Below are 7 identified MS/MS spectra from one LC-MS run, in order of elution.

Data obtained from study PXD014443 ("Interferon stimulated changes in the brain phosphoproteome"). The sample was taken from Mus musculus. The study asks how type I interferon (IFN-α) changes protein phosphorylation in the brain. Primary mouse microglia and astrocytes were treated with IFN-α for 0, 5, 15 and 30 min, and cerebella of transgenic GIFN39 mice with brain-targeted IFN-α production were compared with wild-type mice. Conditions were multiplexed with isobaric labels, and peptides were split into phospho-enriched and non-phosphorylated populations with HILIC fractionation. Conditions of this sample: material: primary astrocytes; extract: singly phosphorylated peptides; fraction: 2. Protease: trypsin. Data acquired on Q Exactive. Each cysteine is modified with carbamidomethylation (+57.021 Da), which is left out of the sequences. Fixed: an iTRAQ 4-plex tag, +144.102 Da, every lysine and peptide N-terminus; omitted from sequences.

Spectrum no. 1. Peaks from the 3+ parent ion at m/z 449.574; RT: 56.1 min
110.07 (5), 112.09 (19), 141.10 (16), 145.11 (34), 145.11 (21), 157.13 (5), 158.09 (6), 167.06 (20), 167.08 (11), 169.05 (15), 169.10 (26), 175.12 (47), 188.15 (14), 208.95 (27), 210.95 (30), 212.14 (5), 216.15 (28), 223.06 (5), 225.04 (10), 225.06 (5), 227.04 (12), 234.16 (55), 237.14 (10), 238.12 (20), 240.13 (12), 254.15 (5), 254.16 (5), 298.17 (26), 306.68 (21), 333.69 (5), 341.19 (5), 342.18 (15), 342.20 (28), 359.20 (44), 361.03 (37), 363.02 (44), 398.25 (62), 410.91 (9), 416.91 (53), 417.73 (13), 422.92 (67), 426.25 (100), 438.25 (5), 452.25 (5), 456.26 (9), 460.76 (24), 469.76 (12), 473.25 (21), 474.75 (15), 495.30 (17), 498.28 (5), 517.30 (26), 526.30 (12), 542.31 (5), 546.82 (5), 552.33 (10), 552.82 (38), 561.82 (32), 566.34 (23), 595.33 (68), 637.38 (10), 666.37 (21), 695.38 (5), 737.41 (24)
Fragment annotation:
y1: 175.12
y3: 359.20
y5^2: 306.68
y6^2: 342.20
y8^2: 426.25
b1: 216.15
y1-NH3: 158.09
y3-H2O: 341.19
y3-NH3: 342.18
y4-NH3: 498.28
y5-NH3: 595.33
y5-NH3^2: 298.17
y6-NH3: 666.37
y6-NH3^2: 333.69
y7-NH3: 737.41
y8-NH3^2: 417.73
y9-H3PO4^2: 460.76
y10-H3PO4^2: 517.30
b3-H3PO4: 398.25
b4-H3PO4: 495.30
b5-H3PO4: 566.34
b6-H3PO4: 637.38
a1: 188.15
precursor-H3PO4^3: 416.91
PA-CO internal: 141.10
PA internal: 169.10
PAA internal: 240.13
PR internal: 254.16
PRPS internal: 438.25
imm(R-NH3): 112.09
tag ion: 145.11
Candidates, best first:
1. ALS[Phospho]PAAPRPSR - confident
Calculated mass: 1345.6989 Da
Matched intensity: 58%
Cleavages seen: 6 of 10
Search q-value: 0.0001
From protein: GAS2-like protein 1 (Gas2l1, Q8JZP9)

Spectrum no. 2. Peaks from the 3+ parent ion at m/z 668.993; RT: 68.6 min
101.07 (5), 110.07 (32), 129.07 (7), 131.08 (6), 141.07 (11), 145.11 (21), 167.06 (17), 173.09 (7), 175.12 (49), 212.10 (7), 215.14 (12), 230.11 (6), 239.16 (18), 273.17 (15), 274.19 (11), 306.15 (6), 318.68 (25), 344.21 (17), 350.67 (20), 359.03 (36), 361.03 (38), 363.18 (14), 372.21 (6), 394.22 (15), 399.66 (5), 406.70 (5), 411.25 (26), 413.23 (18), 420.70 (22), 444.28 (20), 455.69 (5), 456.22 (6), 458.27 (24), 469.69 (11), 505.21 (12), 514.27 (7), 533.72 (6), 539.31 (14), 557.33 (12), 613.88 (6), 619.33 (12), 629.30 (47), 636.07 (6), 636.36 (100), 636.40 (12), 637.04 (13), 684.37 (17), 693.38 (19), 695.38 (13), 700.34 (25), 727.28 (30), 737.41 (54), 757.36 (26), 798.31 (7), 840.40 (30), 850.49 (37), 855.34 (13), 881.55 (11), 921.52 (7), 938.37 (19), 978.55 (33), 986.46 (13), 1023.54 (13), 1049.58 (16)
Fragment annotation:
y1: 175.12
y2: 274.19
y3: 411.25
y4: 539.31
y5: 636.36
y5^2: 318.68
y6: 737.41
y7: 850.49
y8: 921.52
y9: 978.55
y10: 1049.58
b1: 273.17
b2: 344.21
b5: 727.28
b6: 798.31
b7: 855.34
y3-NH3: 394.22
y5-NH3: 619.33
b3-H3PO4: 413.23
b4-H3PO4: 514.27
b5-H3PO4: 629.30
b6-H3PO4: 700.34
b7-H3PO4: 757.36
b8-H2O: 938.37
b10-H3PO4: 986.46
AG internal: 129.07
TA internal: 173.09
AGT-H2O internal: 212.10
LT internal: 215.14
AGT internal: 230.11
PQH internal: 363.18
imm(Q): 101.07
imm(H): 110.07
tag ion: 145.11
Candidates, best first:
1. QAS[Phospho]TDAGTAGALTPQHVR - probable
2. QAST[Phospho]DAGTAGALTPQHVR - unlikely
The peaks do not settle the modification site.
Calculated mass: 2003.9548 Da
Matched intensity: 64%
Cleavages seen: 15 of 17
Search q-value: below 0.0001
From protein: Transcriptional coactivator YAP1 (Yap1, P46938)

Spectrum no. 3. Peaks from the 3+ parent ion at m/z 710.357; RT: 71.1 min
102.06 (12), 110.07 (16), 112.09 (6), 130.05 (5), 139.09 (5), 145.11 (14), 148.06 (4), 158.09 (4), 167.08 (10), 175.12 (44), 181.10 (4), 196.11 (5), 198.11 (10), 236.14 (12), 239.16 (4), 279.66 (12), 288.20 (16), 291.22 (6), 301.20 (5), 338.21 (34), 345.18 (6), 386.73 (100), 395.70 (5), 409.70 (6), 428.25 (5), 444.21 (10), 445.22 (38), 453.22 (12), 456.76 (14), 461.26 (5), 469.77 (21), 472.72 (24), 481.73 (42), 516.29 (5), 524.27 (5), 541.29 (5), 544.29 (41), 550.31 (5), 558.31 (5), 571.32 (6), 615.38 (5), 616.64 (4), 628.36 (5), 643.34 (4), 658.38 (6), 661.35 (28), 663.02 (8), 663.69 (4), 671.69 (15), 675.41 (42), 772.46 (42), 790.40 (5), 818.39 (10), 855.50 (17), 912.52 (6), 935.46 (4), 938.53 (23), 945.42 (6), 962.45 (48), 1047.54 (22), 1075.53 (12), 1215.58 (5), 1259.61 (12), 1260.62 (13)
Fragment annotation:
y1: 175.12
y4: 675.41
y4^2: 338.21
y5: 772.46
y5^2: 386.73
b3: 558.31
b3^2: 279.66
b4^2: 345.18
b5: 818.39
b5^2: 409.70
b6^2: 453.22
b7: 962.45
b7^2: 481.73
b8: 1075.53
y1-NH3: 158.09
y4-NH3: 658.38
y6-H3PO4: 855.50
y6-H3PO4^2: 428.25
b3-NH3: 541.29
b6-H2O^2: 444.21
b7-NH3: 945.42
b7-H2O^2: 472.72
b10-H3PO4: 1259.61
a5: 790.40
a8: 1047.54
imm(E): 102.06
imm(R-NH3): 112.09
tag ion: 145.11
b10-H3PO4 iso1: 1260.62
Candidates, best first:
1. RQEMESGITT[Phospho]PPKMR - confident
Calculated mass: 2128.0414 Da
Matched intensity: 62%
Cleavages seen: 9 of 14
From protein: Neurofibromin (Nf1, Q04690)

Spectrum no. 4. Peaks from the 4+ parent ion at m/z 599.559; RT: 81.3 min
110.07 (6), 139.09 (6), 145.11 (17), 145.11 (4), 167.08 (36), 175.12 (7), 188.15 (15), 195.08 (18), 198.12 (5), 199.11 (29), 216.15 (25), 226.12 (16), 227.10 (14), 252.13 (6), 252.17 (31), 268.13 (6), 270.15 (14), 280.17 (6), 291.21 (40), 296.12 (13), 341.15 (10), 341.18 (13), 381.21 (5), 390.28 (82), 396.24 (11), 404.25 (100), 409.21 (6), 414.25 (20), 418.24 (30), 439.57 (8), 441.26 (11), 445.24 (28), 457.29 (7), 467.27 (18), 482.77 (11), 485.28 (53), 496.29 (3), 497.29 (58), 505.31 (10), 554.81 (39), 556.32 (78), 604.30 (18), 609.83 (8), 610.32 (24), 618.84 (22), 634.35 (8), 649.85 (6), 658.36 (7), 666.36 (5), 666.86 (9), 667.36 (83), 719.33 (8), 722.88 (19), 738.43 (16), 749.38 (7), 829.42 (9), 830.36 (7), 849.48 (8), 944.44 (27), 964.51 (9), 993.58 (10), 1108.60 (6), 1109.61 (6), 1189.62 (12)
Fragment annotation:
y1: 291.21
y2: 390.28
y3: 505.31
y4: 634.35
y6: 993.58
y6^2: 497.29
y7: 1108.60
y7^2: 554.81
y8^2: 618.84
y9^2: 667.36
y9^3: 445.24
b1: 216.15
b3: 414.25
b4: 485.28
b5: 556.32
y8-H2O^2: 609.83
y8-NH3^2: 610.32
y9-H2O^2: 658.36
y10-H2O^2: 722.88
b3-H2O: 396.24
b4-H2O: 467.27
b7-H3PO4: 738.43
b9-H3PO4: 964.51
b11-H3PO4: 1189.62
a1: 188.15
a4: 457.29
PQ-CO internal: 198.12
PT internal: 199.11
PQ internal: 226.12
PE internal: 227.10
PTA-H2O internal: 252.13
PTA internal: 270.15
PQD internal: 341.15
PTAA internal: 341.18
DSKE internal: 604.30
PQDSKE internal: 829.42
tag ion: 145.11
y7 iso1: 1109.61
Candidates, best first:
1. APTAALS[Phospho]PEPQDSKEDVK - confident
Calculated mass: 2394.2045 Da
Matched intensity: 69%
Cleavages seen: 12 of 17
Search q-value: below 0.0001

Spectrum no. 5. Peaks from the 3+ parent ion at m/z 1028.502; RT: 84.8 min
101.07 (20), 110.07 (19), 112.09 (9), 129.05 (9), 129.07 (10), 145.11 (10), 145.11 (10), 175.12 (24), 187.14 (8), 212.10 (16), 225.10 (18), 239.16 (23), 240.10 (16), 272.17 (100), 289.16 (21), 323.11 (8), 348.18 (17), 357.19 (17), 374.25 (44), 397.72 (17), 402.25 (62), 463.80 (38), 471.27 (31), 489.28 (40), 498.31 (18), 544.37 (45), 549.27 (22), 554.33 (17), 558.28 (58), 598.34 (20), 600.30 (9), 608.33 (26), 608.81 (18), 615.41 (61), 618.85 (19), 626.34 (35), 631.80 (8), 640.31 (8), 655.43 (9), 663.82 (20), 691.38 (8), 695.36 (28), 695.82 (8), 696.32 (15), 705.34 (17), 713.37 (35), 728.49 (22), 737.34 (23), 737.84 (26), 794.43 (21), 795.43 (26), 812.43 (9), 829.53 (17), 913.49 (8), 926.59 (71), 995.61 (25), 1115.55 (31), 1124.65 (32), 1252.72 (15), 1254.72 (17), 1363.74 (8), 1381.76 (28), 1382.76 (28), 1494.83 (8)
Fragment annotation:
y1: 175.12
y2: 272.17
y3: 544.37
y4: 615.41
y5: 728.49
y6: 829.53
y7: 926.59
y7^2: 463.80
b2: 289.16
b3: 402.25
b4: 489.28
b5: 626.34
b6: 713.37
b6^2: 357.19
b7: 812.43
b8: 913.49
b10: 1115.55
b10^2: 558.28
b11^2: 631.80
b12^2: 695.82
y8-H3PO4: 995.61
y8-H3PO4^2: 498.31
y9-H3PO4: 1124.65
y10-H3PO4: 1252.72
y11-H3PO4: 1381.76
y11-H3PO4^2: 691.38
b4-H2O: 471.27
b5-H2O: 608.33
b6-H2O: 695.36
b6-H2O^2: 348.18
b7-H2O: 794.43
b7-H2O^2: 397.72
b10-H2O^2: 549.27
b13-H2O^2: 737.34
a3: 374.25
a5: 598.34
SH internal: 225.10
PTLAK internal: 655.43
imm(Q): 101.07
imm(H): 110.07
imm(R-NH3): 112.09
tag ion: 145.11
b13-H2O^2 iso1: 737.84
y11-H3PO4 iso1: 1382.76
Candidates, best first:
1. SGISHSVTSDM[Oxidation]QTIEQES[Phospho]PTLAKPR - confident
Calculated mass: 3082.4886 Da
Matched intensity: 81%
Cleavages seen: 17 of 24
From protein: ADP-ribosylation factor GTPase-activating protein 3 (Arfgap3, Q9D8S3)

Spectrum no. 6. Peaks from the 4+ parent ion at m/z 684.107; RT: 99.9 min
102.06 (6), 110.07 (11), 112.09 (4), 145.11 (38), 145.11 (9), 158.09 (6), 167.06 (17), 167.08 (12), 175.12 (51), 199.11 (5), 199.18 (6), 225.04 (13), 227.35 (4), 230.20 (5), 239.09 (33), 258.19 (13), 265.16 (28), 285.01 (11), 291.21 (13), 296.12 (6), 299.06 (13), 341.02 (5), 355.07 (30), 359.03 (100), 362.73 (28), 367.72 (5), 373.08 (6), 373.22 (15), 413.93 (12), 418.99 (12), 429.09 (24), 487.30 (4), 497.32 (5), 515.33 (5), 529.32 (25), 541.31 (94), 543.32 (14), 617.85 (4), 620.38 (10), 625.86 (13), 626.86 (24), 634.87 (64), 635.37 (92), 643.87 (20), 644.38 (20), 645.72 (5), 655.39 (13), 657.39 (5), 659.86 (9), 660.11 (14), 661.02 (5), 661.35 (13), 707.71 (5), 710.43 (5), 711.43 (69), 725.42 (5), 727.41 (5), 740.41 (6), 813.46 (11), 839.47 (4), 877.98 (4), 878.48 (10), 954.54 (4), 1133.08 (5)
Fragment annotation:
y1: 175.12
y3: 373.22
y4: 529.32
y4^2: 265.16
y9^2: 620.38
y9^3: 413.93
y12^2: 813.46
y13^2: 877.98
y15^3: 661.02
b1: 258.19
b4: 515.33
y1-NH3: 158.09
y6-NH3: 740.41
y19-H3PO4^2: 1133.08
b4-H2O: 497.32
b6-H3PO4: 655.39
a1: 230.20
imm(E): 102.06
imm(R-NH3): 112.09
tag ion: 145.11
Candidates, best first:
1. ILGSAS[Phospho]PEEEQEKPILDRPTR - confident
Calculated mass: 2732.3990 Da
Matched intensity: 24%
Cleavages seen: 9 of 20
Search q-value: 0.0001
From protein: SUZ RNA-binding domain-containing (Szrd1, Q6NXN1)

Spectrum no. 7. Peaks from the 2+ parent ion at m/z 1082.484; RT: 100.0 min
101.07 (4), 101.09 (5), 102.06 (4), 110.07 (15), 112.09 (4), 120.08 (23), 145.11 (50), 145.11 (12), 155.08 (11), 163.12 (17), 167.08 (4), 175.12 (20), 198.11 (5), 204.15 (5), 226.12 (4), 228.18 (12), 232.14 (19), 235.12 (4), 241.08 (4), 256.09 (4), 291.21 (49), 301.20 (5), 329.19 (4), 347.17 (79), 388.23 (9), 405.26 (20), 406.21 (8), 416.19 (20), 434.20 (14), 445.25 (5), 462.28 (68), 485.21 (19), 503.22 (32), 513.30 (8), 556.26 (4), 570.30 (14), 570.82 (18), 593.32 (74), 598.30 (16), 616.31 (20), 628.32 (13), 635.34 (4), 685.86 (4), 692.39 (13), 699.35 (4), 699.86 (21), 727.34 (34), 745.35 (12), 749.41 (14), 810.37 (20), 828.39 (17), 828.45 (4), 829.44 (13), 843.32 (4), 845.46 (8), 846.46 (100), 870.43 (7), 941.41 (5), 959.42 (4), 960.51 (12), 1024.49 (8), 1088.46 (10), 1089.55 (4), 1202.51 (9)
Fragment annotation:
y1: 291.21
y2: 405.26
y3: 462.28
y4: 593.32
y5: 692.39
y6: 749.41
y7: 846.46
y8: 960.51
y9: 1089.55
b1: 232.14
b2: 347.17
b3: 434.20
b6: 843.32
y2-NH3: 388.23
y3-NH3: 445.25
y7-NH3: 829.44
b3-H2O: 416.19
b4-H3PO4: 503.22
b5-H3PO4: 616.31
b6-H3PO4: 745.35
a1: 204.15
a3: 406.21
PG internal: 155.08
PGVMGN internal: 556.26
imm(E): 102.06
tag ion: 145.11
Candidates, best first:
1. SDSS[Phospho]LETMENPGVMGNK - probable
Calculated mass: 2162.9469 Da
Matched intensity: 63%
Cleavages seen: 13 of 16
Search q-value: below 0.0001
From protein: Phosphatidylinositide phosphatase SAC2 (Inpp5f, Q8CDA1)